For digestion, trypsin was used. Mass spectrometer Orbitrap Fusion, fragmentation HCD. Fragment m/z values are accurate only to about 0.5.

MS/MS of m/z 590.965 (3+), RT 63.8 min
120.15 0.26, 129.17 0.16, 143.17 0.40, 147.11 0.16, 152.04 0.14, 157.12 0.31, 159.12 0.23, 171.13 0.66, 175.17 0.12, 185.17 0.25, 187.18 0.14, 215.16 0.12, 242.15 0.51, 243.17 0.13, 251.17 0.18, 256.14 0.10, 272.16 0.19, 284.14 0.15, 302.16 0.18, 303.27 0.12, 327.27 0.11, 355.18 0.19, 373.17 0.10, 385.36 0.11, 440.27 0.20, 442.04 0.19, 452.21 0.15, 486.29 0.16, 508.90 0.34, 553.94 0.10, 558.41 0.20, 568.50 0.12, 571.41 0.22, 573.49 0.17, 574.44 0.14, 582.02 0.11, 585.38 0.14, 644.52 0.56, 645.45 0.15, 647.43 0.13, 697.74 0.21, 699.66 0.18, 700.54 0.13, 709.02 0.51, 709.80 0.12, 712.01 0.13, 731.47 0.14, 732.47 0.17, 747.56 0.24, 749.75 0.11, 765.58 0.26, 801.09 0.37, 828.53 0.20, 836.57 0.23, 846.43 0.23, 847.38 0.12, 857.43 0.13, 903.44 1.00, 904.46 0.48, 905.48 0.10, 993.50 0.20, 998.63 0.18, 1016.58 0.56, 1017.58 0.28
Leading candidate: VAALEGDVLGS(+27.99)YQHGAR 90%
Modifications: formylation on S11 | Chemical formula: C76H119N23O26 | Theoretical neutral mass: 1769.8697 Da | Share of listed intensity explained: 55% | Bonds covered: 12 of 16 | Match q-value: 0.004 | Neutral mass: 1769.873 Da | Residues the ladder does not order: G6-D7, Y12-Q13, H14-A16
Labelled peaks:
- 903.44: y8
- 171.13: b2
- 1016.58: y9
- 644.52: y12++
- 242.15: b3
- 709.02: y13++
- 904.46: y8 isotope
- 143.17: a2
- 801.09: y15++
- 508.90: y9++
- 157.12: y1-H2O
- 1017.58: y9 isotope
- 765.58: y14++
- 846.43: y7
- 836.57: y16++
- 558.41: y10++
- 440.27: y4
- 355.18: b4
- 452.21: y8++
- 731.47: y6
- 847.38: y7 isotope
- 175.17: y1
- 327.27: a4